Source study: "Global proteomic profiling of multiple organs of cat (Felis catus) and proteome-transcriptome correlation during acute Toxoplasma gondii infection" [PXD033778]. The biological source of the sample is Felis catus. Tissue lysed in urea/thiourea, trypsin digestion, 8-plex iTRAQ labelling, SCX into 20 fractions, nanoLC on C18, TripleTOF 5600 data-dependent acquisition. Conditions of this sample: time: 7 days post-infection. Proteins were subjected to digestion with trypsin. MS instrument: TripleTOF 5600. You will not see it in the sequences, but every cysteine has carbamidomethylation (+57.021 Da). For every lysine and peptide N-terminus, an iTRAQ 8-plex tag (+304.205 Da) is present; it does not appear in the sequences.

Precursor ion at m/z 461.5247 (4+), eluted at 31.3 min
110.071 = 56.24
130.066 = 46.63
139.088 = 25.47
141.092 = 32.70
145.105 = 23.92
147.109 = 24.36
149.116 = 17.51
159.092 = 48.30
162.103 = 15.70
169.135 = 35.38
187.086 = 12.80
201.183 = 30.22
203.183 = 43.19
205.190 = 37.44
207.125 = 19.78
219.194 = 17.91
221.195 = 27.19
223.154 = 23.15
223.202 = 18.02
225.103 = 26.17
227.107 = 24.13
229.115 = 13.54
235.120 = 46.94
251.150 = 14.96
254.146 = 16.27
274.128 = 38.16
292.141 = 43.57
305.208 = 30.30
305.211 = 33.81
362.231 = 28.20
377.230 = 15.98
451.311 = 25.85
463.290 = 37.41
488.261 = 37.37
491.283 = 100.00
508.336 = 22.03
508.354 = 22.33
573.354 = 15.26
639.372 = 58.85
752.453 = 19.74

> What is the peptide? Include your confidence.
WLPVGPHIMGK [secure]

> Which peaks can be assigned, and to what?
{"451.311": "y1", "508.336": "y2", "639.372": "y3", "752.453": "y4", "491.283": "b1", "463.290": "a1", "254.146": "internal-PVG", "110.071": "imm H", "159.092": "imm W", "305.208": "cleaved tag"}